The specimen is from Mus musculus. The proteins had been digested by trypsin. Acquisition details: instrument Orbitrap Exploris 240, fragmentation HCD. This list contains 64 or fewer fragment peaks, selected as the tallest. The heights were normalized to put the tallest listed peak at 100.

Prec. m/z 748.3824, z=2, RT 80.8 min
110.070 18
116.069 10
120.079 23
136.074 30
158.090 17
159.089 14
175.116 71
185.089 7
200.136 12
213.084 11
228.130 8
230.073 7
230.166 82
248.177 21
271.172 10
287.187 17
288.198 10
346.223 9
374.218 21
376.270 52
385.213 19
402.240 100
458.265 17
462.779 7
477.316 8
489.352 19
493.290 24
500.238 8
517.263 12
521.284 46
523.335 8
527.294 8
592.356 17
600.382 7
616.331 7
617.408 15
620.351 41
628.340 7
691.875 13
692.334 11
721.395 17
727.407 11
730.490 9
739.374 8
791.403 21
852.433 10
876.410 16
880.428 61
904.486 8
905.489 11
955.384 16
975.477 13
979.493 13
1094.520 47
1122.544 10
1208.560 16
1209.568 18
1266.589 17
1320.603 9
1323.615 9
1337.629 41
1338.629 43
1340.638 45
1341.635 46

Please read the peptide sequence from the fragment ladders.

A neutral mass of 1494.750 Da follows from the precursor at m/z 748.3824 with charge 2+.

Take water plus a proton (19.018) as the start and read the y series from the C-terminus:
y1 175.116: +156.098 = R
y2 288.198: +113.082 = L/I
y3 402.240: +114.042 = N
y4 517.263: +115.023 = D
y5 616.331: +99.068 = V
y7 876.410: +260.079 = possibly E + M (order not shown)
y8 975.477: +99.067 = V
y9 1122.544: +147.067 = F
y10 1209.568: +87.024 = S
Taking the last y ion from MH+ leaves 286.19 = G with the terminal +229.16

b ions: N-terminus first, starting mass one proton (1.007):
b1 287.187: +286.180 = G with the terminal +229.16
b2 374.218: +87.031 = S
b3 521.284: +147.066 = F
b4 620.351: +99.067 = V
b6 880.428: +260.077 = possibly E + M (order not shown)
b7 979.493: +99.065 = V
b8 1094.520: +115.027 = D
b9 1208.560: +114.040 = N
MH+ minus water minus the last b ion: 269.19 = possibly L/I + R (order not shown)

Partial sequence: (tmt)-GSFV<260.077>VDNLR. Mass does not tell L from I, so L stands for either.

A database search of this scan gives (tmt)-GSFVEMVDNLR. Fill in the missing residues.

260.077 Da is EM, whose residues add up to 260.083.
Calculated mass 1494.770 Da; observed 1494.750 Da.

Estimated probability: 0.99
Matched peaks: 175.116 = y1, 288.198 = y2, 402.240 = y3, 517.263 = y4, 616.331 = y5, 876.410 = y7, 975.477 = y8, 1122.544 = y9, 1209.568 = y10, 287.187 = b1, 374.218 = b2, 521.284 = b3, 620.351 = b4, 880.428 = b6, 979.493 = b7, 1094.520 = b8, 1208.560 = b9, 158.090 = y1-NH3, 271.172 = y2-NH3, 385.213 = y3-NH3, 500.238 = y4-NH3, 346.223 = a2, 493.290 = a3, 592.356 = a4, 852.433 = a6, 739.374 = p-H2O++, 200.136 = internal NL-CO, 228.130 = internal NL, 230.073 = internal DN, 120.079 = imm. F, 230.166 = tag ion